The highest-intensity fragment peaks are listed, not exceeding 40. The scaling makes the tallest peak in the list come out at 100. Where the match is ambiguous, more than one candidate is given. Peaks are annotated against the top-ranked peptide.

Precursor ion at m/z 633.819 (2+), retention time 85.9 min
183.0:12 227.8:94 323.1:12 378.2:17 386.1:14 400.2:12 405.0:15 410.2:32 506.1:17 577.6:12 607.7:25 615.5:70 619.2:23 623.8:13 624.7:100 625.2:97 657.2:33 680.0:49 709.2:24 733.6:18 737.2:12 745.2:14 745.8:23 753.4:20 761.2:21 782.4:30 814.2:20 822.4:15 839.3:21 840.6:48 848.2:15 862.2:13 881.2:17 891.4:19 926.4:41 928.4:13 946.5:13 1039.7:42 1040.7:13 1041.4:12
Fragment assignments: 405.0 = y3; 506.1 = y4; 619.2 = y5; 782.4 = y6; 839.3 = y7; 926.4 = y8; 1039.7 = y9; 227.8 = b2; 761.2 = b7; 862.2 = b8; 323.1 = b3-H2O; 410.2 = b4-H2O; 400.2 = a4; 624.7 = p-H2O²⁺; 1040.7 = y9 isotope
Top hit: INLSGYITEEK
P(correct): 0.99
Protein match: Lon protease (lon4, K0NB07); Neutral mass: 1265.623 Da

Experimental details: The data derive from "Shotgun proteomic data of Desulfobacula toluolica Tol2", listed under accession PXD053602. Sampled organism(s): Desulfobacula toluolica Tol2. Experimental condition: strain: Tol2; material: cells. Protease: trypsin. Acquired on Bruker Daltonics amaZon series. Fragment masses are of low resolution, good to about 0.5 m/z.